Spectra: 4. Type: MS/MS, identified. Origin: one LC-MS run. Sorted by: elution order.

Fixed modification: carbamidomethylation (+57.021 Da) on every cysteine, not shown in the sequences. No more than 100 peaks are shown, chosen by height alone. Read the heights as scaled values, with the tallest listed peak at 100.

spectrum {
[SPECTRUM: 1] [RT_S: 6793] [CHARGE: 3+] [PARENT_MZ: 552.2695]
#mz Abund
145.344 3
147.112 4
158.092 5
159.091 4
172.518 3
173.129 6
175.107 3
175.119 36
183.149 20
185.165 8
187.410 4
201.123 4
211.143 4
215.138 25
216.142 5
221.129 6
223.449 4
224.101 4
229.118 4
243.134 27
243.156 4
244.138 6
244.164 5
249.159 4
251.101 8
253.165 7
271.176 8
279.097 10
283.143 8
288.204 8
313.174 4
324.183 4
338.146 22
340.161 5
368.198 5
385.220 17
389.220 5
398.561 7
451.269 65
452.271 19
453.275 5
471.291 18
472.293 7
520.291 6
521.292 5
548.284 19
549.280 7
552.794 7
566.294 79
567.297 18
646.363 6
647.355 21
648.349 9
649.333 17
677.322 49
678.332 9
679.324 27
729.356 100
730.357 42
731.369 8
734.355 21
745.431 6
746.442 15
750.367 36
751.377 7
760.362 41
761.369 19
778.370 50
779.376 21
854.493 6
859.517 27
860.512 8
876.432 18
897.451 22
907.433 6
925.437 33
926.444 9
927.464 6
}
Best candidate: LRDYETFYDYLR at M+1 [99%]
Intensity explained: 62%
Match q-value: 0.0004
Assigned peaks: 158.092 -> y1-NH3; 175.119 -> y1; 251.101 -> int. DY-CO; 253.165 -> b2-NH3; 271.176 -> y2-NH3; 279.097 -> int. DY; 288.204 -> y2; 368.198 -> b3-NH3; 385.220 -> b3; 451.269 -> y3; 452.271 -> y3 isotope; 453.275 -> y3 2nd isotope; 520.291 -> a4; 521.292 -> a4 isotope; 548.284 -> b4; 566.294 -> y4; 567.297 -> y4 isotope; 649.333 -> a5; 677.322 -> b5; 729.356 -> y5; 730.357 -> y5 isotope; 760.362 -> b6-H2O; 761.369 -> b6-H2O isotope; 778.370 -> b6; 779.376 -> b6 isotope; 876.432 -> y6; 897.451 -> a7; 907.433 -> b7-H2O; 925.437 -> b7; 926.444 -> b7 isotope

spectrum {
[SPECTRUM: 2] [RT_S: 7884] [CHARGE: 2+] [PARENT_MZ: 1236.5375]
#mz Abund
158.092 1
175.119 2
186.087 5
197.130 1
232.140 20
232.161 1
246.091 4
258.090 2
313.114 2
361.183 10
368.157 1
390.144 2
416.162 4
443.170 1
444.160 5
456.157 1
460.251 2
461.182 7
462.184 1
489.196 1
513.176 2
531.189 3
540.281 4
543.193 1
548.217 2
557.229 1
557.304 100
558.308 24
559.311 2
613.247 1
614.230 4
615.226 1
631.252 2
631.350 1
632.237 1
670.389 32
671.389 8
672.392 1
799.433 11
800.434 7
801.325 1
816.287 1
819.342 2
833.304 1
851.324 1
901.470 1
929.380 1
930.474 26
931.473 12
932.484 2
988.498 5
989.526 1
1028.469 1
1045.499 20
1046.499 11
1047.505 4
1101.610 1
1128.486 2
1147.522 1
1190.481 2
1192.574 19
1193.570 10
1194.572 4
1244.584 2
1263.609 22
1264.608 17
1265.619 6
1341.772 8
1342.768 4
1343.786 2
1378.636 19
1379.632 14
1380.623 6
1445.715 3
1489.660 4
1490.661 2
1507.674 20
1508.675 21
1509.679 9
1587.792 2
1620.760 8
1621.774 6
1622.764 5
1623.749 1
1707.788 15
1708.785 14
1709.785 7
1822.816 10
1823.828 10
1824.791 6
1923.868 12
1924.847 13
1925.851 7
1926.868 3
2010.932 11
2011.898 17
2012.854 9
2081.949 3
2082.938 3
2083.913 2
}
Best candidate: GSMNASTDSLEDAFDMELPVEGR at M+1 [99%]
Intensity explained: 82%
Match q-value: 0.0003
Assigned peaks: 158.092 -> y1-NH3; 175.119 -> y1; 186.087 -> int. NA; 197.130 -> int. PV; 232.140 -> y2; 246.091 -> int. MN; 258.090 -> b3-H2O; 361.183 -> y3; 390.144 -> b4; 443.170 -> b5-H2O; 444.160 -> b5-NH3; 460.251 -> y4; 461.182 -> b5; 462.184 -> b5 isotope; 531.189 -> b6-NH3; 540.281 -> y5-NH3; 548.217 -> b6; 557.304 -> y5; 558.308 -> y5 isotope; 559.311 -> y5 2nd isotope; 631.252 -> b7-H2O; 632.237 -> b7-NH3; 670.389 -> y6; 671.389 -> y6 isotope; 672.392 -> y6 2nd isotope; 799.433 -> y7; 800.434 -> y7 isotope; 833.304 -> b9-H2O; 851.324 -> b9; 930.474 -> y8; 931.473 -> y8 isotope; 932.484 -> y8 2nd isotope; 1028.469 -> y9-NH3; 1045.499 -> y9; 1046.499 -> y9 isotope; 1047.505 -> y9 2nd isotope; 1192.574 -> y10; 1193.570 -> y10 isotope; 1194.572 -> y10 2nd isotope; 1263.609 -> y11; 1264.608 -> y11 isotope; 1265.619 -> y11 2nd isotope; 1378.636 -> y12; 1379.632 -> y12 isotope; 1489.660 -> y13-H2O; 1490.661 -> y13-H2O isotope; 1507.674 -> y13; 1508.675 -> y13 isotope; 1509.679 -> y13 2nd isotope; 1620.760 -> y14; 1621.774 -> y14 isotope; 1622.764 -> y14 2nd isotope; 1707.788 -> y15; 1708.785 -> y15 isotope; 1709.785 -> y15 2nd isotope; 1822.816 -> y16; 1823.828 -> y16 isotope; 1923.868 -> y17; 2081.949 -> y19; 2082.938 -> y19 isotope

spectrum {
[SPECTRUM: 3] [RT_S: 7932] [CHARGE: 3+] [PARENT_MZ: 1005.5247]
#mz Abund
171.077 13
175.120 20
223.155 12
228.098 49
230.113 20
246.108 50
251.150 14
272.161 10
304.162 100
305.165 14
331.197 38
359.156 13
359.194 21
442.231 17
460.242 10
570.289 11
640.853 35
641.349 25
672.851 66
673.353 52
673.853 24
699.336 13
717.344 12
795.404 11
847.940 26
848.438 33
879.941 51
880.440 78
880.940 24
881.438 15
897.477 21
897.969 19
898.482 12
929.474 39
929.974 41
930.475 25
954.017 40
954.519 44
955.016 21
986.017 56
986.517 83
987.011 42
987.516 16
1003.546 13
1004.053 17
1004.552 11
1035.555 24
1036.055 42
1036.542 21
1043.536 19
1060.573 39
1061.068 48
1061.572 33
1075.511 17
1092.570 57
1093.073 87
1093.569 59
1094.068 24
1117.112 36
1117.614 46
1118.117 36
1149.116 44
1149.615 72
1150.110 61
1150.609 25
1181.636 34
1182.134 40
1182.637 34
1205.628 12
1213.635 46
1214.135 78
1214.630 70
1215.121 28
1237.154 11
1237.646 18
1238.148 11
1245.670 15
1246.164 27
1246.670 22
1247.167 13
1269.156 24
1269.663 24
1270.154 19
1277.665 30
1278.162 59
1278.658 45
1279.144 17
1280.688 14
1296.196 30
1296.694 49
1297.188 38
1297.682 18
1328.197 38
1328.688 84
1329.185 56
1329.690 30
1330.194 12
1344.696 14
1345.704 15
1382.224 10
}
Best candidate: TSGLTQELNVLVGLEDIRPTTPLM[Oxidation]DER at M+1 [98%]
Intensity explained: 93%
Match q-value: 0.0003
Assigned peaks: 171.077 -> b2-H2O; 175.120 -> y1; 228.098 -> b3-H2O; 230.113 -> int. TQ; 246.108 -> b3; 272.161 -> int. GLT; 304.162 -> y2; 305.165 -> y2 isotope; 331.197 -> a4; 359.156 -> int. TQE; 359.194 -> b4; 442.231 -> b5-H2O; 460.242 -> b5; 570.289 -> b6-H2O; 640.853 -> y11-CH4SO++; 641.349 -> y11-CH4SO++ isotope; 672.851 -> y11++; 673.353 -> y11++ isotope; 673.853 -> y11++ 2nd isotope; 699.336 -> b7-H2O; 717.344 -> b7; 847.940 -> y15-CH4SO++; 848.438 -> y15-CH4SO++ isotope; 879.941 -> y15++; 880.440 -> y15++ isotope; 880.940 -> y15++ 2nd isotope; 881.438 -> y15++ 3rd isotope; 897.477 -> y16-CH4SO++; 929.474 -> y16++; 929.974 -> y16++ isotope; 930.475 -> y16++ 2nd isotope; 954.017 -> y17-CH4SO++; 954.519 -> y17-CH4SO++ isotope; 955.016 -> y17-CH4SO++ 2nd isotope; 986.017 -> y17++; 986.517 -> y17++ isotope; 987.011 -> y17++ 2nd isotope; 987.516 -> y17++ 3rd isotope; 1003.546 -> y18-CH4SO++; 1004.053 -> y18-CH4SO++ isotope; 1004.552 -> y18-CH4SO++ 2nd isotope; 1035.555 -> y18++; 1036.055 -> y18++ isotope; 1043.536 -> b10; 1060.573 -> b20-NH3++; 1061.068 -> b20-NH3++ isotope; 1061.572 -> b20-NH3++ 2nd isotope; 1075.511 -> y9; 1092.570 -> y19++; 1093.073 -> y19++ isotope; 1093.569 -> y19++ 2nd isotope; 1094.068 -> y19++ 3rd isotope; 1117.112 -> y20-CH4SO++; 1117.614 -> y20-CH4SO++ isotope; 1118.117 -> y20-CH4SO++ 2nd isotope; 1149.116 -> y20++; 1149.615 -> y20++ isotope; 1150.110 -> y20++ 2nd isotope; 1150.609 -> y20++ 3rd isotope; 1181.636 -> y21-CH4SO++; 1182.134 -> y21-CH4SO++ isotope; 1182.637 -> y21-CH4SO++ 2nd isotope; 1213.635 -> y21++; 1214.135 -> y21++ isotope; 1214.630 -> y21++ 2nd isotope; 1245.670 -> y22-CH4SO++; 1246.164 -> y22-CH4SO++ isotope; 1246.670 -> y22-CH4SO++ 2nd isotope; 1247.167 -> y22-CH4SO++ 3rd isotope; 1269.156 -> y22-NH3++; 1269.663 -> y22-NH3++ isotope; 1270.154 -> y22-NH3++ 2nd isotope; 1277.665 -> y22++; 1278.162 -> y22++ isotope; 1278.658 -> y22++ 2nd isotope; 1296.196 -> y23-CH4SO++; 1296.694 -> y23-CH4SO++ isotope; 1297.188 -> y23-CH4SO++ 2nd isotope; 1297.682 -> y23-CH4SO++ 3rd isotope; 1328.197 -> y23++; 1328.688 -> y23++ isotope; 1329.185 -> y23++ 2nd isotope; 1329.690 -> y23++ 3rd isotope; 1344.696 -> y11; 1345.704 -> y11 isotope

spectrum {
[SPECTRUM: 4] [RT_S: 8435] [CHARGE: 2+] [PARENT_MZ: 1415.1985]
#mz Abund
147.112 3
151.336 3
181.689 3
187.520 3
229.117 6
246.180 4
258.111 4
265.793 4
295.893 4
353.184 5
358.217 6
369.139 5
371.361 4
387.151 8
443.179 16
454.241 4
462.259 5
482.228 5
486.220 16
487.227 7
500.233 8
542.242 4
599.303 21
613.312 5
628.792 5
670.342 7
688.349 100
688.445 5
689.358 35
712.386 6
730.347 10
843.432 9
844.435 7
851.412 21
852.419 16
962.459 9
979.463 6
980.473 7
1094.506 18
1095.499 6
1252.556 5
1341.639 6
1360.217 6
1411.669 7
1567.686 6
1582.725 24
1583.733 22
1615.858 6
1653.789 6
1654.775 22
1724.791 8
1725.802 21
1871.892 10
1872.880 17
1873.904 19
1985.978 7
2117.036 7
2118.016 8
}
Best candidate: VEEQIIMIFAAGNAFVDQYPETDVK at M+2 [98%]
Intensity explained: 74%
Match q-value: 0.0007
Assigned peaks: 147.112 -> y1; 229.117 -> b2; 246.180 -> y2; 358.217 -> int. IIM; 369.139 -> int. EEQ-H2O; 387.151 -> int. EEQ; 443.179 -> int. PETD; 462.259 -> y4; 486.220 -> b4; 487.227 -> b4 isotope; 500.233 -> int. EEQI; 542.242 -> int. PETDV; 599.303 -> b5; 670.342 -> y6-H2O; 688.349 -> y6; 689.358 -> y6 isotope; 712.386 -> b6; 843.432 -> b7; 844.435 -> b7 isotope; 851.412 -> y7; 852.419 -> y7 isotope; 962.459 -> y8-NH3; 979.463 -> y8; 980.473 -> y8 isotope; 1094.506 -> y9; 1411.669 -> y12; 1582.725 -> y14; 1583.733 -> y14 isotope; 1653.789 -> y15; 1724.791 -> y16; 1725.802 -> y16 isotope; 1871.892 -> y17; 1872.880 -> y17 isotope

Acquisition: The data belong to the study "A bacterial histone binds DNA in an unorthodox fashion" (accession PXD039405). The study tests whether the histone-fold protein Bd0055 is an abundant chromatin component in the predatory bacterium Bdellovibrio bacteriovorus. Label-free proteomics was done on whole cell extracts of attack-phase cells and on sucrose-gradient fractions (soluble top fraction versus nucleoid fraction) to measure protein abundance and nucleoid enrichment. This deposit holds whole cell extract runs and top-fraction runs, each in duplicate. Protease for the digest: trypsin. Peptide fragmentation: HCD.